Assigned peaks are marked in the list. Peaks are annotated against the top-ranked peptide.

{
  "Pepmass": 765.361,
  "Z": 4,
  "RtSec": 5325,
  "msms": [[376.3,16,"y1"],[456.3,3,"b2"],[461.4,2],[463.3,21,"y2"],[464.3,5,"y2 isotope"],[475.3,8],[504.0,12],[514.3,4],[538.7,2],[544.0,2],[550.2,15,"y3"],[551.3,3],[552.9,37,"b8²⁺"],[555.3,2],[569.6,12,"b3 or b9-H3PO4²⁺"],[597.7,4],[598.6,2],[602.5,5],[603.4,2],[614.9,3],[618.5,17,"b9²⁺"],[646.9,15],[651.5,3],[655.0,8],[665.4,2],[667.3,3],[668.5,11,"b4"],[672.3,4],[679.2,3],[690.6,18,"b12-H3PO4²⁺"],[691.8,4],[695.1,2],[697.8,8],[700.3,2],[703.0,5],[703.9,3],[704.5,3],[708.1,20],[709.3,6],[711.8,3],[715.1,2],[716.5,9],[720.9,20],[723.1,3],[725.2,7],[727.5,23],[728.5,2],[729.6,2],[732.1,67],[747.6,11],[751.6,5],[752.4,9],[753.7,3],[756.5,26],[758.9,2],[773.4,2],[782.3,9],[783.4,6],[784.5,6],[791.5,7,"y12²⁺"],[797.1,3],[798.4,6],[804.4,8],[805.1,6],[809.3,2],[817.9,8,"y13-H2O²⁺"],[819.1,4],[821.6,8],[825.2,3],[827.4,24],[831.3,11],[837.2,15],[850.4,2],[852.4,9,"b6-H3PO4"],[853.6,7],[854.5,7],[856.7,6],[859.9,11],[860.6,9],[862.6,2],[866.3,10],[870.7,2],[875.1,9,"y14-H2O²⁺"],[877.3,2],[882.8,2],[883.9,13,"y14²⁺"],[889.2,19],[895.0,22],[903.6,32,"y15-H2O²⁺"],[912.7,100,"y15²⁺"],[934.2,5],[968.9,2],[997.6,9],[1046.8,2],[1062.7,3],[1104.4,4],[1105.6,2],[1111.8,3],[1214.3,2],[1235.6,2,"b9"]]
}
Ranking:
- (tmt)-ILLVDS(ph)PGMGNADDEQQEEGTSSK(tmt) - 99%
Molecular formula: C118[13C]8H207N30[15N]2O51PS
Intensity explained: 37%
Backbone bonds with an ion: 9 of 23
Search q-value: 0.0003
Protein: General transcription factor 3C polypeptide 4 (GTF3C4, Q9UKN8)
Species: Homo sapiens
Observed mass: 3057.415 Da
Residues whose order the peaks leave open: I1-L2, L3-V4, D5-G8, N11-A12, D13-T21

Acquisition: The origin of the sample is Homo sapiens. Conditions of this sample: strain: HEK293T; material: cells; extract: phosphopeptide enrichment (Fe-NTA); fraction: 4. Digestion: trypsin. Instrument and fragmentation method: Orbitrap Fusion Lumos, CID. The fragment scans are low resolution (about ±0.5 m/z).